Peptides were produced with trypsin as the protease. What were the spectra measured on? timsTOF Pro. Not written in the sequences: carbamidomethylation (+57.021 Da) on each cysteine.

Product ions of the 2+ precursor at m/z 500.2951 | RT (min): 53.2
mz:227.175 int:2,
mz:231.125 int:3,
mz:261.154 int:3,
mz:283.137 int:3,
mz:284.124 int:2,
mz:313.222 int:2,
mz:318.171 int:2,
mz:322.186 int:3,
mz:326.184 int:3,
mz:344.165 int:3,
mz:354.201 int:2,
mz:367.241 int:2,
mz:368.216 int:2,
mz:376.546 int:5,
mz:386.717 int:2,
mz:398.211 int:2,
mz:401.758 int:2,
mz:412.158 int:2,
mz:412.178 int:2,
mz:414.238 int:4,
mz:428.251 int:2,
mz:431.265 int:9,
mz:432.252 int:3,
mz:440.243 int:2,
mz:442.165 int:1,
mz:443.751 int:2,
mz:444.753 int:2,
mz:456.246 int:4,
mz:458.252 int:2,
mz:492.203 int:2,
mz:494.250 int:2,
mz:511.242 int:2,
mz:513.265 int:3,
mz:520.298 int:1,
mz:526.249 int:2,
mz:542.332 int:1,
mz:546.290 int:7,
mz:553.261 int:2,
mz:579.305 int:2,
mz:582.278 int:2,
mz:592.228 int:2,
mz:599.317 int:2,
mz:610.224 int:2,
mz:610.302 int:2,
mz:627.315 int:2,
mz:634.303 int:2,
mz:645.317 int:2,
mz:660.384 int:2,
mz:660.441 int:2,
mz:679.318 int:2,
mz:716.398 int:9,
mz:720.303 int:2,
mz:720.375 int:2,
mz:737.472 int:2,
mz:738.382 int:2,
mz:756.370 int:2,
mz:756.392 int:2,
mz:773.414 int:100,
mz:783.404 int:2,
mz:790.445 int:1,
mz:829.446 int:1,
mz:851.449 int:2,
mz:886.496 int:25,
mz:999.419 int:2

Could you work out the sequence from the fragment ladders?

The 2+ precursor at m/z 500.2951 corresponds to a neutral mass of 998.576 Da.

y series read C-terminus first; origin at water plus a proton (19.018):
y2 261.154: +242.136 = a gap, perhaps E + L/I, or K + N
y3 318.171: +57.017 = G
y4 431.265: +113.094 = L/I
y5 546.290: +115.025 = D
y7 716.398: +170.108 = a gap, perhaps A + V, or G + L/I
y8 773.414: +57.016 = G
y9 886.496: +113.082 = L/I
Step from the last y ion to MH+: 113.09 = L/I

These singly charged ions give only part of the sequence: LLG<gap 170.108>DLG<gap 242.136>. Mass does not tell L from I, so L stands for either.

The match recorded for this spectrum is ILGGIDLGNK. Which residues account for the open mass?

GI weighs 170.106, for the gap of 170.108.
NK weighs 242.138, for the gap of 242.136.
The peptide's calculated mass is 998.576 Da.

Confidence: firm
Peak labels:
261.154: y(2)
318.171: y(3)
431.265: y(4)
546.290: y(5)
716.398: y(7)
773.414: y(8)
886.496: y(9)
443.751: y(9)(2+)
227.175: b(2)
414.238: y(4)-NH3
756.392: y(8)-NH3